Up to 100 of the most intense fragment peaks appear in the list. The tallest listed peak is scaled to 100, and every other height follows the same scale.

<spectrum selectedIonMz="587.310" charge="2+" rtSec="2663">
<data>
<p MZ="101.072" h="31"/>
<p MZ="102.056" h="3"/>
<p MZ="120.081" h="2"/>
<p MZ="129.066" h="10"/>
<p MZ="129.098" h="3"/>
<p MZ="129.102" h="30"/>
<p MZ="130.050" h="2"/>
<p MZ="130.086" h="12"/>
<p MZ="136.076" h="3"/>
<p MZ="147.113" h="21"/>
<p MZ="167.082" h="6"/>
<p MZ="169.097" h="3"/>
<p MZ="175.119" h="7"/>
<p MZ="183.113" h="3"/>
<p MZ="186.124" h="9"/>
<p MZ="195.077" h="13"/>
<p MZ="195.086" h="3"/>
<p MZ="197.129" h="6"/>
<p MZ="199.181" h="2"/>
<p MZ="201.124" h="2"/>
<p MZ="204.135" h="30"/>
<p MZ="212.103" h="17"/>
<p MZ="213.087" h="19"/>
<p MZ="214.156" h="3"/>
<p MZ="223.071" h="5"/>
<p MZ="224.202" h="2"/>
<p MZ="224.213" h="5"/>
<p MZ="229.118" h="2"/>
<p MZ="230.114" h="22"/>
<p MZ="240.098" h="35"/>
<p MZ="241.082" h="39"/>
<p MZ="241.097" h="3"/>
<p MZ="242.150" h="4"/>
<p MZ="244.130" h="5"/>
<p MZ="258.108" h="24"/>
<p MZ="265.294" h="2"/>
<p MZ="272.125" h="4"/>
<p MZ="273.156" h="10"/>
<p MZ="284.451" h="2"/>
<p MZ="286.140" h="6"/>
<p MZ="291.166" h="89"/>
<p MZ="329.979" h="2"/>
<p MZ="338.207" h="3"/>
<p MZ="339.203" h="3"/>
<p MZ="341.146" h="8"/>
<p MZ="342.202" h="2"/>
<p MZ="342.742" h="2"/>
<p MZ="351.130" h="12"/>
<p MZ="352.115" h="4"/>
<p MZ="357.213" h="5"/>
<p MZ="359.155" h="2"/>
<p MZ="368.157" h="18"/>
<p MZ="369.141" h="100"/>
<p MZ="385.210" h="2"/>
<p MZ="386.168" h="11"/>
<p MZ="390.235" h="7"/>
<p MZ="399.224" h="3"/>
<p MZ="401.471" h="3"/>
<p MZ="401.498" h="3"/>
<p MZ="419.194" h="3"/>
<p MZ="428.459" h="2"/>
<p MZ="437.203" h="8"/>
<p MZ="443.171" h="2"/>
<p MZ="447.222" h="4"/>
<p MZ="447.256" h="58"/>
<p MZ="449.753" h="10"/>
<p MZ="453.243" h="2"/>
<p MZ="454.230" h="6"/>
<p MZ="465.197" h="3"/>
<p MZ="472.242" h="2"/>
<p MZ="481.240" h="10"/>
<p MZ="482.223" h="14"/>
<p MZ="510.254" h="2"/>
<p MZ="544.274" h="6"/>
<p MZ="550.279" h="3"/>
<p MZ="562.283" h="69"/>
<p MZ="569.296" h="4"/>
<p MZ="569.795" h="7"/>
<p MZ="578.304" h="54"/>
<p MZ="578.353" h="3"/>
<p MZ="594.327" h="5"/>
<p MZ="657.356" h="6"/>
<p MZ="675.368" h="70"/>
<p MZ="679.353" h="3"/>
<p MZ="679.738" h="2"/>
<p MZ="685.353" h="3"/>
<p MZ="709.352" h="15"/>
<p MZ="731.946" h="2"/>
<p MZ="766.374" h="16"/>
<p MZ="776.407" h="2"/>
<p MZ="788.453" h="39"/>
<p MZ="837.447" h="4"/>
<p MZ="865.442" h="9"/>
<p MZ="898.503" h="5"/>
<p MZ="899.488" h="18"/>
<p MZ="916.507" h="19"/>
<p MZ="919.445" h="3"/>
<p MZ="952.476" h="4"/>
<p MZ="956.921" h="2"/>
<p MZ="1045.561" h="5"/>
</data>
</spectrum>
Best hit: QEQLLDGVSGK, 0.99
Chemical formula: C49H84N14O19; Monoisotopic mass: 1172.6037 Da; Intensity explained: 80%; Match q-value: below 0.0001; From protein: Serine protease SPPA, chloroplastic (SPPA, Q9C9C0); Order taken from the database: none
Peak annotations: {"369.141": "b3-NH3", "291.166": "y3", "675.368": "y7", "562.283": "y6", "447.256": "y5", "578.304": "p-H2O^2+", "788.453": "y8", "241.082": "b2-NH3", "240.098": "b2-H2O", "101.072": "a1", "129.102": "y1-H2O", "204.135": "y2", "258.108": "b2", "230.114": "a2", "147.113": "y1", "916.507": "y9", "899.488": "y9-NH3", "368.157": "b3-H2O", "766.374": "b7-H2O", "709.352": "b6-H2O", "482.223": "b4-NH3", "130.086": "y1-NH3", "386.168": "b3", "481.240": "b4-H2O", "449.753": "y9-H2O^2+", "273.156": "y3-H2O", "186.124": "y2-H2O", "865.442": "b8-H2O", "390.235": "y4", "544.274": "y6-H2O", "286.140": "int(LDG)", "657.356": "y7-H2O", "594.327": "b5-H2O", "1045.561": "y10", "898.503": "y9-H2O", "244.130": "int(GVS)", "242.150": "int(QL)", "952.476": "b9-H2O", "272.125": "int(DGV)", "214.156": "int(QL-CO)", "102.056": "imm(E)", "399.224": "int(LLDG)", "385.210": "int(LDGV)", "201.124": "int(LD-CO)", "359.155": "int(DGVS)", "342.202": "int(LLD)", "229.118": "int(LD)"}

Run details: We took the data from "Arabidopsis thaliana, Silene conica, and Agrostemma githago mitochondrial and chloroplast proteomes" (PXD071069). The study asks how loss of mitochondrial tRNA and ribosomal protein genes has reshaped the mitochondrial translation machinery, by comparing proteomes of purified mitochondria, purified chloroplasts and total leaf tissue across flowering plants with different mitochondrial gene content. Two biological replicates were taken per species and sample type. This subset holds the Arabidopsis thaliana purified chloroplast replicates. Sample details: organism: Arabidopsis thaliana; strain: Col-0; material: purified chloroplasts from rosette leaves; time: about 9 weeks after sowing; medium: potting mix, short day (10 h light); extract: PreOmics iST lysis, S-trap tryptic digest. Enzyme used for proteolysis: trypsin. Instrument: Q Exactive HF (fragmentation by HCD).